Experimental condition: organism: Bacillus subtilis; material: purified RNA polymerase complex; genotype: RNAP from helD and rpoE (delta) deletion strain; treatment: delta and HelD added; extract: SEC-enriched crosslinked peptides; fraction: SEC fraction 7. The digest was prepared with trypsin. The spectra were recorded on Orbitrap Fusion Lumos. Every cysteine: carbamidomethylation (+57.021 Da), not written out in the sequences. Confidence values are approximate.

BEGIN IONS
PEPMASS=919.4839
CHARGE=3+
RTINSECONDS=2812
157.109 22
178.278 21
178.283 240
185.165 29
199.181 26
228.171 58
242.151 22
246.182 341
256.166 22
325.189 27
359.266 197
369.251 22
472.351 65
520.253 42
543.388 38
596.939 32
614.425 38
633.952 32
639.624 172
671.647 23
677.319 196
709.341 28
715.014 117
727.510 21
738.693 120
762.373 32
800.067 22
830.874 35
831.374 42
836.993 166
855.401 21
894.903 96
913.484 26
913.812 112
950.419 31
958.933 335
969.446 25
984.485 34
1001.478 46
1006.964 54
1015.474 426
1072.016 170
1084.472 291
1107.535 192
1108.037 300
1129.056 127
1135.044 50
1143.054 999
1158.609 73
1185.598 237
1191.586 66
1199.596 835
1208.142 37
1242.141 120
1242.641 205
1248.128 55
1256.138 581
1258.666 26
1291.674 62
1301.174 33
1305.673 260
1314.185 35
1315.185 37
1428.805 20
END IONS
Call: RFSESTFNDYQREQQLLAAIIVK
Probability correct: 0.99
Also possible: nothing close
Chemical formula: C123H194N34O38; Monoisotopic mass: 2755.4293 Da; Matched intensity: 72%; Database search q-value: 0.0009; Measured neutral mass: 2755.430 Da
Fragment assignments:
ion	m/z
y2-H2O	228.17
internal QL	242.15
y2	246.18
internal LAA	256.17
y3	359.27
internal LLAA	369.25
y4	472.35
b4	520.25
y5	543.39
y6	614.43
y7	727.51
b13²⁺	830.87
b13²⁺ M+1	831.37
y14²⁺	836.99
b7	855.40
b14²⁺	894.90
p-H2O³⁺	913.48
p-NH3³⁺	913.81
b15-NH3²⁺	950.42
b15²⁺	958.93
b8	969.45
b16-NH3²⁺	1006.96
b16²⁺	1015.47
b17²⁺	1072.02
b9	1084.47
b18²⁺	1107.54
b18²⁺ M+1	1108.04
b19²⁺	1143.05
b20²⁺	1199.60
b21²⁺	1256.14
y22-H2O²⁺	1291.67
b22²⁺	1305.67